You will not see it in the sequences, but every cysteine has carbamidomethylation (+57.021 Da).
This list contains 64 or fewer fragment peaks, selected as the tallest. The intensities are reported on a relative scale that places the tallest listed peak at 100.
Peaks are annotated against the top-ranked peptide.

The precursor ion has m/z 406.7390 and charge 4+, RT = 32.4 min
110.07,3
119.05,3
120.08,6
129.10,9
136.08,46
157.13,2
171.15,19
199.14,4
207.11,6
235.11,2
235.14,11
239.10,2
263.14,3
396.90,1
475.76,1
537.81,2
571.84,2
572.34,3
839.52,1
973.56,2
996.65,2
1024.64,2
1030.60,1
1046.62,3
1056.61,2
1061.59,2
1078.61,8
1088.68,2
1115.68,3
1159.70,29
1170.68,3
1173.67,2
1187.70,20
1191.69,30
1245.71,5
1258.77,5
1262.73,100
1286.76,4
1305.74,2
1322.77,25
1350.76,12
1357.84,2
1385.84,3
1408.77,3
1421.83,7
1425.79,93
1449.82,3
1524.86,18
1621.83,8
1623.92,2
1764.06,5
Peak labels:
  136.08 immonium Y
  171.15 a2
  199.14 b2
  207.11 int. YA-CO
  235.11 int. YA
  235.14 int. VY-CO
  239.10 y2
  263.14 int. VY
  475.76 y8++
  1061.59 y9-NH3
  1078.61 y9
  1173.67 y10-H2O
  1191.69 y10
  1245.71 y11-NH3
  1262.73 y11
  1357.84 a12
  1385.84 b12
  1408.77 y12-NH3
  1425.79 y12
  1524.86 y13
  1623.92 precursor
Peptide call: VVYALKRQGRTLYG
Reliability: 99%
Modified residues: none | Molecular formula: C74H122N22O19 | Error: +0.8 ppm | Residues the ladder does not order: R7-L12, Y13-G14

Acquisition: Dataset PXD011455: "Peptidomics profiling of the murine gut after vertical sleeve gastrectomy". Taxon: Mus musculus. The study asks whether raised plasma GLP-1 and PYY after bariatric surgery come from changes in gut hormone production. Peptides were profiled in stomach, intestinal regions and pancreas of mice after vertical sleeve gastrectomy or sham surgery. Recorded for this sample: extract: 80% acetonitrile supernatant, HLB solid phase extraction, reduced and alkylated peptides. The spectra come from peptides that were not subjected to protease digestion. Measurements were performed with Q Exactive as the instrument.